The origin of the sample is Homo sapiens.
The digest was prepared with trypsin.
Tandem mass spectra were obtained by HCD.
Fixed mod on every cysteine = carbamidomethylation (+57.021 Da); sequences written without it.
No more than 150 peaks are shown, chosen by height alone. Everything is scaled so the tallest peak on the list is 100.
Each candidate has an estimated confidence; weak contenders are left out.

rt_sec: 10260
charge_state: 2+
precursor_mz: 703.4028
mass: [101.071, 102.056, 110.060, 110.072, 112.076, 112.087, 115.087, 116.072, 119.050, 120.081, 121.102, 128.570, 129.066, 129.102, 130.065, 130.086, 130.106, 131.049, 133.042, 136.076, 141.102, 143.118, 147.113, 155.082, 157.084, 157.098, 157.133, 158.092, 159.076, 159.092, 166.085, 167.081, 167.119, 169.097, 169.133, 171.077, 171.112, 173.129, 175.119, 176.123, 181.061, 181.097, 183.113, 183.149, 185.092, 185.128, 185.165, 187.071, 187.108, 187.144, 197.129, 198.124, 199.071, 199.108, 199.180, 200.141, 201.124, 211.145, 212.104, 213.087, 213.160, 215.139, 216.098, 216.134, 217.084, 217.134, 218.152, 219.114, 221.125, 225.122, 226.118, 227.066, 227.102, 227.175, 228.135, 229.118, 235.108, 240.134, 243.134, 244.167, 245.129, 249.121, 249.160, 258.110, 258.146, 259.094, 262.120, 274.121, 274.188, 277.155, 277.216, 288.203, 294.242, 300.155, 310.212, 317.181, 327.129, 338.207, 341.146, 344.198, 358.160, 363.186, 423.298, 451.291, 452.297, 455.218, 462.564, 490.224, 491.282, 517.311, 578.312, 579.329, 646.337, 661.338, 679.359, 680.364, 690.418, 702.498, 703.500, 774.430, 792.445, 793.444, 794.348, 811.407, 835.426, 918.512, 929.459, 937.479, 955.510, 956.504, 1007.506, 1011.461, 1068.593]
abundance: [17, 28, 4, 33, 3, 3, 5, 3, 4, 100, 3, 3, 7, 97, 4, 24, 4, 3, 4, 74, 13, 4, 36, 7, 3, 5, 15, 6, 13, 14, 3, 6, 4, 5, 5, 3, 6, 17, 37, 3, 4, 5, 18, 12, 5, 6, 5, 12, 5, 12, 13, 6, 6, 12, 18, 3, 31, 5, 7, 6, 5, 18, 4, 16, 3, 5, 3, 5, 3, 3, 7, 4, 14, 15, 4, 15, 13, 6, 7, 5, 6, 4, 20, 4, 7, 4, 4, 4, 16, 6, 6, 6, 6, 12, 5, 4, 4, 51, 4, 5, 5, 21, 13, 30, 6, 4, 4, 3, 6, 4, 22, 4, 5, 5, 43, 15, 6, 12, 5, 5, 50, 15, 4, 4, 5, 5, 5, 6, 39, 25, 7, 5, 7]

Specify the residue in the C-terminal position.
Lysine (K).

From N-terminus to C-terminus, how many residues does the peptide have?
12 residues long.

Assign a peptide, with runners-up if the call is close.
1. [Gln->pyro-Glu]-QLLLYLTSKSEK (0.99)

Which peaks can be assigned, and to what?
y1 at 147.113, y3 at 363.186, y4 at 491.282, y5 at 578.312, y6 at 679.359, y7 at 792.445, y8 at 955.510, y9 at 1068.593, b2 at 225.122, b3 at 338.207, b4 at 451.291, y1-H2O at 129.102, y1-NH3 at 130.086, y2-H2O at 258.146, y7-H2O at 774.430, a2 at 197.129, a3 at 310.212, a4 at 423.298, internal TSK at 317.181, immonium Q at 101.071, immonium E at 102.056, immonium Y at 136.076, y1-H2O iso1 at 130.106, b4 iso1 at 452.297, y6 iso1 at 680.364, y7 iso1 at 793.444